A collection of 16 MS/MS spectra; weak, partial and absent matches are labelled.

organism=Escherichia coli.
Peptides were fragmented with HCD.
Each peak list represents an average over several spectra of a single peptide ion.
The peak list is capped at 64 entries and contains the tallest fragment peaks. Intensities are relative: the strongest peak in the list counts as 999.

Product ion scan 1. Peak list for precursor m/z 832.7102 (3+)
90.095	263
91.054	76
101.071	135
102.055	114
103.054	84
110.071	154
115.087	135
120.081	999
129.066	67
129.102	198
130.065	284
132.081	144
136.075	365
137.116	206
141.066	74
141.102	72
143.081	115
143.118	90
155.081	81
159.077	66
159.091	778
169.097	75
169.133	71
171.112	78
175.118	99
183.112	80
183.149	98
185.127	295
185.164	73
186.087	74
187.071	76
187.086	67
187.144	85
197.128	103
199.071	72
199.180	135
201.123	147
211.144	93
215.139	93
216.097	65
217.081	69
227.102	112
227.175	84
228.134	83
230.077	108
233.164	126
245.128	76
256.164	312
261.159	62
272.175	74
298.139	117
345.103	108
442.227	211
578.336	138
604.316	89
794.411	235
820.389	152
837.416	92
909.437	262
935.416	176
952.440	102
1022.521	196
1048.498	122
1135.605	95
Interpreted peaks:
ion	m/z
immonium F	120.081
immonium W	159.091
a(2)	115.087
b(2)	143.081
immonium E	102.055
internal AND[Carboxy]	345.103
ID: AAND[Carboxy]DLLNSFWLLDSEK[Carboxy]GEAR[Carboxy]
Match probability: 0.60
Close rivals: none of these (0.40)

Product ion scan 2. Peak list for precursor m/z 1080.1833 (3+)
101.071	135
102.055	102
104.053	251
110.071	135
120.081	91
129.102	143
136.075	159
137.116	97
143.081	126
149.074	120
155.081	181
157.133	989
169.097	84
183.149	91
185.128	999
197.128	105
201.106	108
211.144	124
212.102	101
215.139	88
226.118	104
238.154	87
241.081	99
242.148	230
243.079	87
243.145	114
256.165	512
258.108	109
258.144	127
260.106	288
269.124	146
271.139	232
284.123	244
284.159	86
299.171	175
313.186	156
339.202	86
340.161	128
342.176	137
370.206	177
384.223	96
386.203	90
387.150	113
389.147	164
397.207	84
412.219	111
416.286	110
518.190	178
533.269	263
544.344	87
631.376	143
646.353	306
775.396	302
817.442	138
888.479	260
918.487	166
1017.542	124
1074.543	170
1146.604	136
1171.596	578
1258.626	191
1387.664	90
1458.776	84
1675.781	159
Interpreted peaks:
ion	m/z
b(2)	185.128
a(2)	157.133
b(3)	256.165
immonium M	104.053
internal PGE	284.123
internal AAGA	271.139
internal LAG	242.148
b(13)-H2O	1258.626
precursor-NH3^3+	1074.543
immonium Y	136.075
b(4)	313.186
immonium Q	101.071
internal SAV	258.144
immonium E	102.055
b(5)	384.223
b(3)-H2O	238.154
internal PGEI	397.207
ID: IAAGASAVM[Oxidation]VGS[GG]MLAGTEESPGEIELYQGR[GG]
Match probability: 0.35
Close rivals: IAAGASAVMVGS[GG]M[Oxidation]LAGTEESPGEIELYQGR[GG] (0.25); none of these (0.40)
These differ only in where the modification sits.

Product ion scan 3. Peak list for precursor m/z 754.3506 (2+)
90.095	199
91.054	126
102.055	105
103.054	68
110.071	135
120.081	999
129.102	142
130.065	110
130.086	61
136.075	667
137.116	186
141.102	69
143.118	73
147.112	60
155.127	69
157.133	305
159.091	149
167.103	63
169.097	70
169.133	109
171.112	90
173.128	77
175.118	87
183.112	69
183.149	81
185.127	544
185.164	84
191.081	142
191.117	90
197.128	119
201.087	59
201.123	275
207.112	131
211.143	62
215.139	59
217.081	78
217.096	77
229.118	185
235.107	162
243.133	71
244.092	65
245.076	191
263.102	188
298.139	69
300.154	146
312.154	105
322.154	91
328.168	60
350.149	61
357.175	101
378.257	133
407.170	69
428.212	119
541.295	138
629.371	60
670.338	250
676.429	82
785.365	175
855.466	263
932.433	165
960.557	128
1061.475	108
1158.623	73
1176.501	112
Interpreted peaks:
ion	m/z
immonium F	120.081
b(2)	185.127
a(2)	157.133
y(6)	670.338
y(7)	785.365
y(8)	932.433
y(2)	300.154
y(5)	541.295
y(4)	428.212
y(10)	1176.501
y(9)	1061.475
immonium E	102.055
y(3)	357.175
internal AGD	244.092
ID: LAFDEFDELAGDR[Label:13C(6)15N(4)]
Match probability: 0.99
PTMs: a heavy SILAC label on R13 | Bond coverage: 10 of 12 | Protein's organism: Escherichia coli

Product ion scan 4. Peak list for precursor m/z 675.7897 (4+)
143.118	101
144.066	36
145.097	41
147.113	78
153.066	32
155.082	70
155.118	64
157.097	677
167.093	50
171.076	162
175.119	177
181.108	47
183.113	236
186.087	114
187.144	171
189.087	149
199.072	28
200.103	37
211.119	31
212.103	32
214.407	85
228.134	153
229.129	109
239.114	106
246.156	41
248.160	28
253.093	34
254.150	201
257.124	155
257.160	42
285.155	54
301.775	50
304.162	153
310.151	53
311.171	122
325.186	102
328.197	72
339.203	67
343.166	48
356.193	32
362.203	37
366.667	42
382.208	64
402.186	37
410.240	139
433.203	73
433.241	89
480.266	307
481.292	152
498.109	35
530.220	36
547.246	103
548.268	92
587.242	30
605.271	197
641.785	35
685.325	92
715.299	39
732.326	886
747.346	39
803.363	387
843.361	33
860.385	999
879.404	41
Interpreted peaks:
ion	m/z
b(7)-H2O	732.326
y(6)	548.268
y(7)	685.325
y(5)	433.241
y(1)	147.113
b(2)-CH4SO	155.082
y(7)^2+	343.166
y(9)	879.404
y(4)	362.203
y(12)^2+	641.785
y(2)	248.160
ID: M[Oxidation]ATDTLTH[Phospho]ATAHAHEHGHHDAGGTK
Match probability: 0.90
PTMs: oxidation on M1 and phosphorylation on H8 | Bond coverage: 8 of 24 | Protein's organism: Escherichia coli

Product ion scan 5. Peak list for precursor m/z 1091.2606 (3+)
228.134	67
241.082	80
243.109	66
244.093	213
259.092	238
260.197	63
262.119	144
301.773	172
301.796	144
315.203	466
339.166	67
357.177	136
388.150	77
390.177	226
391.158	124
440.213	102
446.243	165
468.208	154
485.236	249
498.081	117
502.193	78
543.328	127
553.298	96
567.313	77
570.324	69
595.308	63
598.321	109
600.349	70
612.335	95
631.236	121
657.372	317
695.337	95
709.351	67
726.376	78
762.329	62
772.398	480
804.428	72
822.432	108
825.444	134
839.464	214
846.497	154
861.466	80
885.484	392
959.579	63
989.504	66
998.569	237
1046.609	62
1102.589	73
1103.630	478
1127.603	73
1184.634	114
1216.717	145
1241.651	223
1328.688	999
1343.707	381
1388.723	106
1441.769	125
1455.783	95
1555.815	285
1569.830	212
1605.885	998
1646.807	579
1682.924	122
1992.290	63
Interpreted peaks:
ion	m/z
b(23)^2+	1328.688
y(15)	1605.885
y(11)	1103.630
internal FNQ	390.177
y(8)	846.497
y(12)	1216.717
y(12)-NH3^2+	600.349
y(2)	260.197
y(9)	959.579
y(10)	1046.609
ID: EGIEK[Succinyl]GIANS[Succinyl]ILIKFNQIGSLTETLAAIK
Match probability: 0.75
Close rivals: EGIEKGIANS[Succinyl]ILIK[Succinyl]FNQIGSLTETLAAIK (0.15)
These differ only in where the modification sits.
Protein's organism: Escherichia coli

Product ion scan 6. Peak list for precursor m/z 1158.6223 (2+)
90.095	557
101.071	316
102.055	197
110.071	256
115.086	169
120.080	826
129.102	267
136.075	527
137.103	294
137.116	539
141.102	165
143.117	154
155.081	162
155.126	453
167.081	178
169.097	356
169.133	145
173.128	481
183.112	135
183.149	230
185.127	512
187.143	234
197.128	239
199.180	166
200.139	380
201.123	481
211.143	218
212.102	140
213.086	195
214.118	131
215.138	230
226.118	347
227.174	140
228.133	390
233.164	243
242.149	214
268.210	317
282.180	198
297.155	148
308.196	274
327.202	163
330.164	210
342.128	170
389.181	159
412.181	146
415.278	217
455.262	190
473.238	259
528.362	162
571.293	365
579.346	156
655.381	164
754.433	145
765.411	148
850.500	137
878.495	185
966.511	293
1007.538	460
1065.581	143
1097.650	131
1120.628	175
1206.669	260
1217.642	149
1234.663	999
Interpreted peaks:
ion	m/z
immonium F	120.080
immonium E	102.055
y(7)-H2O	878.495
y(6)-H2O	765.411
ID: R[Deamidated]LGIEEGIELN[Deamidated]PPLFDLFLK[Deamidated]
Match probability: 0.60
Close rivals: none of these (0.40)

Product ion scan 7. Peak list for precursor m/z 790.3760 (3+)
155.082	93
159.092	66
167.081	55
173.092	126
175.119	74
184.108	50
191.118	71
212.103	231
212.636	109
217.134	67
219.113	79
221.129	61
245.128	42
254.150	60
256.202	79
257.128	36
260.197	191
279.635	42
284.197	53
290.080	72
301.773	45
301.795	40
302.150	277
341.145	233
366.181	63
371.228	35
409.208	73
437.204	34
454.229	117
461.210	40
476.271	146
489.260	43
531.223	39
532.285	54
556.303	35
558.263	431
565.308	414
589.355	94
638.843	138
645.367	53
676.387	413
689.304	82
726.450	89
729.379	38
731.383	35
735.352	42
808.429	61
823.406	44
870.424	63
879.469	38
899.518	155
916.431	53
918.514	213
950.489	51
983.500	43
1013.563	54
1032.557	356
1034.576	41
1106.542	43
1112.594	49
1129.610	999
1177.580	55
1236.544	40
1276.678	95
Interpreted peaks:
ion	m/z
y(10)	1129.610
y(10)^2+	565.308
y(6)	676.387
y(9)	1032.557
internal PNE	341.145
internal PN	212.103
y(8)	918.514
y(2)	260.197
y(4)	476.271
y(11)^2+	638.843
internal PNEL	454.229
y(11)	1276.678
y(5)	589.355
internal FP-CO	217.134
internal PN-CO	184.108
internal FP	245.128
y(3)-H2O	371.228
y(10)-H2O^2+	556.303
ID: YIEFC[Carbamidomethyl]KAT[Phospho]FPNELSLSELK
Match probability: 0.90
PTMs: carbamidomethylation on C5 and phosphorylation on T8 | Bond coverage: 8 of 18 | Protein's organism: Escherichia coli

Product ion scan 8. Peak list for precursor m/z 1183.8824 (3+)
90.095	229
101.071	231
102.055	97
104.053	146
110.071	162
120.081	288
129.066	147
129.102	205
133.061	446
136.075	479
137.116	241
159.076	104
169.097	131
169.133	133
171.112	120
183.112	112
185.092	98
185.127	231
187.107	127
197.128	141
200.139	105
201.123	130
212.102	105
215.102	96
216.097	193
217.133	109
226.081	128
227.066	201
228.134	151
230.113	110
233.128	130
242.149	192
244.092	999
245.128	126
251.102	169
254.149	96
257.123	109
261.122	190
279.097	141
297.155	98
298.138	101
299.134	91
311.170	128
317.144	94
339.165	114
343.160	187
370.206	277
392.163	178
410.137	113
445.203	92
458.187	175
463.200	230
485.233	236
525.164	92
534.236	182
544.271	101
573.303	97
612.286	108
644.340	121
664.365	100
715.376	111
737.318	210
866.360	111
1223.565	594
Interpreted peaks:
ion	m/z
immonium Y	136.075
immonium F	120.081
immonium Q	101.071
immonium H	110.071
immonium M	104.053
y(1)-H2O	257.123
immonium E	102.055
ID: [Succinyl]-QVDYM[Oxidation]DVSTQQVVSVGASLIPFLEHDDANR[Succinyl]
Match probability: 0.60
Close rivals: none of these (0.40)

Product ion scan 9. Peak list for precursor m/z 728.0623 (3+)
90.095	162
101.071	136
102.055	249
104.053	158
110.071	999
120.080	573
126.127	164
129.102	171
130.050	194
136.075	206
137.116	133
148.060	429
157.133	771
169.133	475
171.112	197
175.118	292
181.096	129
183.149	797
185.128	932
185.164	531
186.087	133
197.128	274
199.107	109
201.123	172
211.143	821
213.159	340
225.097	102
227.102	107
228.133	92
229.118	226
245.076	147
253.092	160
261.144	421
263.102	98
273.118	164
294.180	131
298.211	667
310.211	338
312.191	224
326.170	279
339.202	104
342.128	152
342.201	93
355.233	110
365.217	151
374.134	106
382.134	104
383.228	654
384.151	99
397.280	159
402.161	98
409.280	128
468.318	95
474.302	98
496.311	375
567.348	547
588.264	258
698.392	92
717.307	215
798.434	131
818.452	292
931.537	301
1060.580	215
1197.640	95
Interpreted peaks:
ion	m/z
immonium H	110.071
y(8)	931.537
y(7)	818.452
y(1)	175.118
immonium E	102.055
y(9)	1060.580
b(2)	171.112
immonium M	104.053
y(4)	474.302
y(10)	1197.640
ID: LGTALA[Trimethyl]MAVDHEINMVSLVR
Match probability: 0.90
PTMs: trimethylation on A6 | Bond coverage: 7 of 19 | Protein's organism: Escherichia coli

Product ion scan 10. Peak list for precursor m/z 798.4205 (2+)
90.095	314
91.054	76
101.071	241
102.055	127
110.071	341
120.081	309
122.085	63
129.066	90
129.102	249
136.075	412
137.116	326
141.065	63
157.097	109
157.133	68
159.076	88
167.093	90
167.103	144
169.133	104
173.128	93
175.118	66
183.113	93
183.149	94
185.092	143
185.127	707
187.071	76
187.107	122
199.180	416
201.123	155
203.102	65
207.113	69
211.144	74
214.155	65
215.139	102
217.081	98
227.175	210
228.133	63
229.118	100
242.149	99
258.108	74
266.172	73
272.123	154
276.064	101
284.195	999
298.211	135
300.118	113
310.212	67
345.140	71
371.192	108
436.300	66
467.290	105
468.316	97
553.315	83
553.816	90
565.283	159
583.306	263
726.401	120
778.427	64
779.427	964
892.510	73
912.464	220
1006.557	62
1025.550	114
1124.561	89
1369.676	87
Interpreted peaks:
ion	m/z
y(2)	284.195
y(7)	779.427
y(1)	185.127
a(2)	199.180
y(5)	583.306
b(2)	227.175
internal PSD	300.118
y(8)	892.510
b(3)-H2O	310.212
y(9)	1006.557
ID: LLTTC[Carboxymethyl]NIPVPSDVR[Label:13C(6)15N(4)]
Match probability: 0.99
PTMs: carboxymethylation on C5 and a heavy SILAC label on R14 | Bond coverage: 7 of 13 | Protein's organism: Escherichia coli

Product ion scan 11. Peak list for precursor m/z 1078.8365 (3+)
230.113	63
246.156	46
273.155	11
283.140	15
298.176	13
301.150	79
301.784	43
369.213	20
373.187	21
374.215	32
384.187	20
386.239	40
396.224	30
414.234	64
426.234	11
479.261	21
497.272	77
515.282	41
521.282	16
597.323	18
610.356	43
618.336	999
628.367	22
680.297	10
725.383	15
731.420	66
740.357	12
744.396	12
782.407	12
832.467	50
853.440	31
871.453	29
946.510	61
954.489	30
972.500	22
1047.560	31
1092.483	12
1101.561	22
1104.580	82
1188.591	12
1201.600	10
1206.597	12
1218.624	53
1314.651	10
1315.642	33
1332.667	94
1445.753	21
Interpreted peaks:
ion	m/z
y(5)	618.336
y(12)	1332.667
y(10)	1104.580
y(6)	731.420
internal GAT	230.113
y(8)	946.510
y(11)	1218.624
y(7)	832.467
y(2)	246.156
y(9)-H2O^2+	515.282
y(12)-NH3	1315.642
y(3)	374.215
y(9)	1047.560
y(13)	1445.753
internal PFQ	373.187
y(4)	521.282
internal NTIP	426.234
y(11)-NH3	1201.600
y(12)-H2O	1314.651
ID: TGNELT[Phospho]LDGATFSAETTLNNGTNTIPFQAR
Match probability: 0.20
Close rivals: T[Phospho]GNELTLDGATFSAETTLNNGTNTIPFQAR (0.15); TGNELTLDGATFS[Phospho]AETTLNNGTNTIPFQAR (0.15); TGNELTLDGAT[Phospho]FSAETTLNNGTNTIPFQAR (0.15); none of these (0.35)
These differ only in where the modification sits.

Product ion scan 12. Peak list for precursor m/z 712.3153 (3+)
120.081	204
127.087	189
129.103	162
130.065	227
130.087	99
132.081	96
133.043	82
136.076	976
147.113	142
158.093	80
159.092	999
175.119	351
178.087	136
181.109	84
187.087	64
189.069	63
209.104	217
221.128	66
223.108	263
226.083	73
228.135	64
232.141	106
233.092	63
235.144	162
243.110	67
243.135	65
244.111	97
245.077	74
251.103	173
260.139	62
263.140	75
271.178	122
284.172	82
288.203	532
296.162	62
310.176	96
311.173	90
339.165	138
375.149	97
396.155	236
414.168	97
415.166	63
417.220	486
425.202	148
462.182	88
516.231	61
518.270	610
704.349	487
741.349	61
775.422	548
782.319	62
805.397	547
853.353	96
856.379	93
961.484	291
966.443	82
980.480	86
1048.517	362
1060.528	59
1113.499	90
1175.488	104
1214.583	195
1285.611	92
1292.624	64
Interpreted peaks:
ion	m/z
immonium W	159.092
immonium Y	136.076
y(5)	518.270
y(7)	805.397
y(6)	704.349
y(4)	417.220
y(1)	175.119
a(2)	223.108
b(3)-H2O	396.155
b(2)	251.103
internal YV-CO	235.144
y(2)	232.141
b(3)	414.168
y(1)-NH3	158.093
internal YV	263.140
internal DE	245.077
internal GQG	243.110
b(2)-H2O	233.092
y(9)-H2O	1060.528
ID: YSYVDENGETK[Carboxy]TWTGQGR
Match probability: 0.90
PTMs: carboxylation on K11 | Bond coverage: 8 of 17 | Protein's organism: Escherichia coli

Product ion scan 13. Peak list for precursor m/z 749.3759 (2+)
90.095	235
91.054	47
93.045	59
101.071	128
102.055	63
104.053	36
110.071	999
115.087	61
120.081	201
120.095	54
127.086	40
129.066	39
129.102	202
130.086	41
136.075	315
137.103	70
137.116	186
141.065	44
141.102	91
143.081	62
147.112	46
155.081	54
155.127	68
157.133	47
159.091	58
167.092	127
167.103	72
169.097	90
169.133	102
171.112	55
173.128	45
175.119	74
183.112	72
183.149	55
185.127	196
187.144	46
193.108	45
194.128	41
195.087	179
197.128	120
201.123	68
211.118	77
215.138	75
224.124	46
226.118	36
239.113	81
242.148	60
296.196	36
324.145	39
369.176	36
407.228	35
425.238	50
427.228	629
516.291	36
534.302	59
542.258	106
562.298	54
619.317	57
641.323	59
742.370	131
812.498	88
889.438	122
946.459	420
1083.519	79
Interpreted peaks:
ion	m/z
immonium H	110.071
immonium F	120.081
a(1)	101.071
b(6)-NH3	619.317
b(5)-NH3	562.298
b(4)-NH3	425.238
y(1)-NH3	141.065
ID: QVLTHGFTVDGQGR[Ammonia-loss]
Match probability: 0.60
Close rivals: none of these (0.40)

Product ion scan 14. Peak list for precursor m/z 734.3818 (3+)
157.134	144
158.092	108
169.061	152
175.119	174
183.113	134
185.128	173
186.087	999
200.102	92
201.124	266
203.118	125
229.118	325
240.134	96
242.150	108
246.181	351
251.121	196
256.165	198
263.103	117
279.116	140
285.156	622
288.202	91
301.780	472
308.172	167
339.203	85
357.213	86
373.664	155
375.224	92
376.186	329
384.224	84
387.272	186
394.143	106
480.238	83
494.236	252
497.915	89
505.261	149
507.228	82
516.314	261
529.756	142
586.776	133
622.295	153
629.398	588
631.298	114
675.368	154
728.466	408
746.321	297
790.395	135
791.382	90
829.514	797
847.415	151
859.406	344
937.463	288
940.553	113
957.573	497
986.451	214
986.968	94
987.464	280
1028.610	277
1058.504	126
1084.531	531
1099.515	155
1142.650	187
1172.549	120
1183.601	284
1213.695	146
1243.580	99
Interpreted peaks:
ion	m/z
y(7)	829.514
y(5)	629.398
y(8)	957.573
y(6)	728.466
y(9)	1028.610
y(4)	516.314
y(10)	1142.650
y(3)	387.272
y(1)	175.119
y(11)	1213.695
y(8)-NH3	940.553
y(1)-NH3	158.092
y(2)	288.202
ID: [Carboxymethyl]-LHGHEDLQANAQTVLEVLR
Match probability: 0.99
PTMs: carboxymethylation on the N-terminus | Bond coverage: 11 of 18 | Protein's organism: Escherichia coli

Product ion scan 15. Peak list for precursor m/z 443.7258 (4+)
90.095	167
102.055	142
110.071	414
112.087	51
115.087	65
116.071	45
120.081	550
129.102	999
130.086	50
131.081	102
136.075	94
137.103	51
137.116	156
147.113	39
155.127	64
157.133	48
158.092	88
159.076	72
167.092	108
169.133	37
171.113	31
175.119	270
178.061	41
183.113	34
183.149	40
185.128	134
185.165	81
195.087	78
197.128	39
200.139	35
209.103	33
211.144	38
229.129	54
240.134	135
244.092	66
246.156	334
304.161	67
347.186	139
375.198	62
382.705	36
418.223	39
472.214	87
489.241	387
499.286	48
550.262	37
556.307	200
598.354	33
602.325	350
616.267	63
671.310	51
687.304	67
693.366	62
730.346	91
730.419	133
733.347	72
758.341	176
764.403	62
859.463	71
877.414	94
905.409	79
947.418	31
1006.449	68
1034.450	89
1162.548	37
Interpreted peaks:
ion	m/z
immonium F	120.081
y(4)	489.241
y(5)	602.325
y(2)	246.156
y(1)	175.119
b(8)	758.341
immonium E	102.055
a(2)	131.081
a(9)	877.414
a(8)	730.346
b(10)	1034.450
y(1)-NH3	158.092
y(4)-NH3	472.214
b(9)	905.409
b(2)	159.076
a(10)	1006.449
b(7)	687.304
b(6)	616.267
y(3)	375.198
y(2)-NH3	229.129
immonium R-NH3	112.087
ID: SAADRDAAFEK[Label:13C(6)15N(2)]INEAR
Match probability: 0.99
PTMs: a heavy SILAC label on K11 | Bond coverage: 11 of 15 | Protein's organism: Escherichia coli

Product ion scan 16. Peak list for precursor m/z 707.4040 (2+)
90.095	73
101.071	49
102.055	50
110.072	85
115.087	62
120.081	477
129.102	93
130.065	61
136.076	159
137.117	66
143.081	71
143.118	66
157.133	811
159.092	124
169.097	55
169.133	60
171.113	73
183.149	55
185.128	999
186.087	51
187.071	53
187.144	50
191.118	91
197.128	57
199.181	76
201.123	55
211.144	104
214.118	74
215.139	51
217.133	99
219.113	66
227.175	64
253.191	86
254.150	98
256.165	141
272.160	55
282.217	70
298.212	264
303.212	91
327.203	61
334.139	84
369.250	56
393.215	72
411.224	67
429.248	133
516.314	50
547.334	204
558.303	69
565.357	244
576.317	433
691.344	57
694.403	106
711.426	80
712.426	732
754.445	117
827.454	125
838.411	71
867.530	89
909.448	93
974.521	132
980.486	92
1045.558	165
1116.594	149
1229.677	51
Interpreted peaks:
ion	m/z
b(2)	185.128
a(2)	157.133
y(5)	712.426
immonium F	120.081
b(3)	298.212
y(4)	565.357
y(8)	1045.558
y(9)	1116.594
internal LAA	256.165
y(7)	974.521
y(6)	827.454
internal AF-CO	191.118
internal AFD	334.139
internal LL-CO	199.181
internal AA	143.081
internal FPFR[Label:13C(6)15N(4)]	558.303
internal AF	219.113
y(1)-H2O	137.117
internal LL	227.175
internal AA-CO	115.087
b(4)	369.250
y(10)	1229.677
ID: ALLAAFDFPFR[Label:13C(6)15N(4)]K[Label:13C(6)15N(2)]
Match probability: 0.99
PTMs: a heavy SILAC label on R11 and a heavy SILAC label on K12 | Bond coverage: 7 of 11 | Protein's organism: Escherichia coli